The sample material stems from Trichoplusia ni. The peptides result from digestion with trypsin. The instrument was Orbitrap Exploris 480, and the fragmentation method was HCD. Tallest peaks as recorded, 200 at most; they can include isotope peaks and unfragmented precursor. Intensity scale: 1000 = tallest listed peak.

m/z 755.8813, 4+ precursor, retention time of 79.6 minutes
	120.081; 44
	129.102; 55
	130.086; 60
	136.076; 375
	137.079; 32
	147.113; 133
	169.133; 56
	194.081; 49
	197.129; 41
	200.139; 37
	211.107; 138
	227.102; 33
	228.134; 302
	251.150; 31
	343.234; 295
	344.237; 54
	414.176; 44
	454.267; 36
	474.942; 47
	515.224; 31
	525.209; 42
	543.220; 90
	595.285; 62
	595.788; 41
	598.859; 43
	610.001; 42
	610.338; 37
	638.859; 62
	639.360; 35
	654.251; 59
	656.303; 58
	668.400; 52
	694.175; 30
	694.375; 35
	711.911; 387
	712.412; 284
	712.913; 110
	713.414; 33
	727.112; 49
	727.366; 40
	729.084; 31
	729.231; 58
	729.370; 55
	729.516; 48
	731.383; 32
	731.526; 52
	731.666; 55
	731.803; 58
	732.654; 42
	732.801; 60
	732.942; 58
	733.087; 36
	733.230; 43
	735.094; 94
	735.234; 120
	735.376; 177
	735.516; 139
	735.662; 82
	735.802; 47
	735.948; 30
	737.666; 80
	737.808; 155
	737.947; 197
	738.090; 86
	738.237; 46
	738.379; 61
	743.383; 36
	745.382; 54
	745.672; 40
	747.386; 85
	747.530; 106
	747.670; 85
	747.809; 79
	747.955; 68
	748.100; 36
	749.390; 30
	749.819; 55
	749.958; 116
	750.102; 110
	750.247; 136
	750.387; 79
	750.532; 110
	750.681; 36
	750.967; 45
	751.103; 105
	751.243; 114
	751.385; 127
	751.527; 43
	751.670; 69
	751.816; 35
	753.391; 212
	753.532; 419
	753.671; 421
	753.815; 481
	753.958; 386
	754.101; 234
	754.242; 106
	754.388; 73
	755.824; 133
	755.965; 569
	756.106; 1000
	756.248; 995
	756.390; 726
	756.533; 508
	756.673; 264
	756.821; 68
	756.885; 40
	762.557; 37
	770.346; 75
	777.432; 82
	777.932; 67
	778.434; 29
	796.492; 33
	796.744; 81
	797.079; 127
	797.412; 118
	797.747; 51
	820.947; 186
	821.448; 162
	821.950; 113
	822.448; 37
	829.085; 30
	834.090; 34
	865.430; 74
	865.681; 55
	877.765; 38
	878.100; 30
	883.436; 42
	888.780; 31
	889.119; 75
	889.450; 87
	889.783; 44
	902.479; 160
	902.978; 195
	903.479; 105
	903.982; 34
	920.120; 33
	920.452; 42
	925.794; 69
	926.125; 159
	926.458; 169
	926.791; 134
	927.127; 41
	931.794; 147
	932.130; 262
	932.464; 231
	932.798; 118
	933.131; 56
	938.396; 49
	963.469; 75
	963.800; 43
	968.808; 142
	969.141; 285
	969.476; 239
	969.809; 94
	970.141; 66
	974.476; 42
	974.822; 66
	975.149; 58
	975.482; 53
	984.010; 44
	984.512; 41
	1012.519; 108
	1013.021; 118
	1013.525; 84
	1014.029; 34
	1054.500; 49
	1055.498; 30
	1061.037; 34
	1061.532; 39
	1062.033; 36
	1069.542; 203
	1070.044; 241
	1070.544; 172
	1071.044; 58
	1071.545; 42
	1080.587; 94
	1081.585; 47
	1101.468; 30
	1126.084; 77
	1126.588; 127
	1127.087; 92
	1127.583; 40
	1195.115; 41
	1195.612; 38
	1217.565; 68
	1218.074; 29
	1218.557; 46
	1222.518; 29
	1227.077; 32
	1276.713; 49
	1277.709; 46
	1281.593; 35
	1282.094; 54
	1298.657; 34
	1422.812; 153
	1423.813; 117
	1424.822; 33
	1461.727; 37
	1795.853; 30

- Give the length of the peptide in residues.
  A total of 25 residues.

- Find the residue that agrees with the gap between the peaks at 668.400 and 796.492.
  Measured gap 128.092 versus residue mass 128.095: a match to lysine (K).

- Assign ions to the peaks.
  120.081 is imm F | 129.102 is y1-H2O | 130.086 is y1-NH3 | 136.076 is imm Y | 137.079 is imm Y 13C | 147.113 is y1 | 200.139 is a2 | 211.107 is b2-NH3 | 228.134 is b2 | 343.234 is y3 | 344.237 is y3 13C | 414.176 is internal FEH | 454.267 is y4-H2O | 474.942 is y12^3 | 543.220 is internal EFEH | 598.859 is y10^2 | 668.400 is y6 | 711.911 is y12^2 | 712.412 is y12^2 13C | 712.913 is y12^2 13C2 | 713.414 is y12^2 13C3 | 751.385 is prec-H2O^4 | 770.346 is b6 | 777.432 is y13^2 | 777.932 is y13^2 13C | 778.434 is y13^2 13C2 | 796.492 is y7 | 796.744 is y20^3 | 797.079 is y20^3 13C | 797.412 is y20^3 13C2 | 797.747 is y20^3 13C3 | 820.947 is y14^2 | 821.448 is y14^2 13C | 821.950 is y14^2 13C2 | 822.448 is y14^2 13C3 | 883.436 is b7 | 888.780 is y22^3 | 889.119 is y22^3 13C | 889.450 is y22^3 13C2 | 889.783 is y22^3 13C3 | 902.479 is y15^2 | 902.978 is y15^2 13C | 903.479 is y15^2 13C2 | 903.982 is y15^2 13C3 | 931.794 is y23^3 | 932.130 is y23^3 13C | 932.464 is y23^3 13C2 | 932.798 is y23^3 13C3 | 974.476 is y24^3 | 984.010 is y16^2 | 984.512 is y16^2 13C | 1012.519 is y17^2 | 1013.021 is y17^2 13C | 1013.525 is y17^2 13C2 | 1014.029 is y17^2 13C3 | 1054.500 is b9 | 1055.498 is b9 13C | 1061.037 is y18-NH3^2 | 1061.532 is y18-NH3^2 13C | 1062.033 is y18-NH3^2 13C2 | 1069.542 is y18^2 | 1070.044 is y18^2 13C | 1070.544 is y18^2 13C2 | 1071.044 is y18^2 13C3 | 1126.084 is y19^2 | 1126.588 is y19^2 13C | 1127.087 is y19^2 13C2 | 1127.583 is y19^2 13C3 | 1217.565 is b10 | 1422.812 is y12 | 1423.813 is y12 13C | 1424.822 is y12 13C2

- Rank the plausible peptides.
  * VQEFEHINGYYSMPEMIRKPVEPVK (99%)

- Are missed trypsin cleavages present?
  The missed-cleavage count is 1, with no cut after R18.

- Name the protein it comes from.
  Chromodomain-helicase-DNA-binding protein Mi-2 homolog isoform X1 (LOC113504594, A0A7E5WPT3), residues 1512 to 1536.

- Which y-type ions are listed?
  y1, y3, y6, y7, y10, y12, y13, y14, y15, y16, y17, y18, y19, y20, y22, y23 and y24.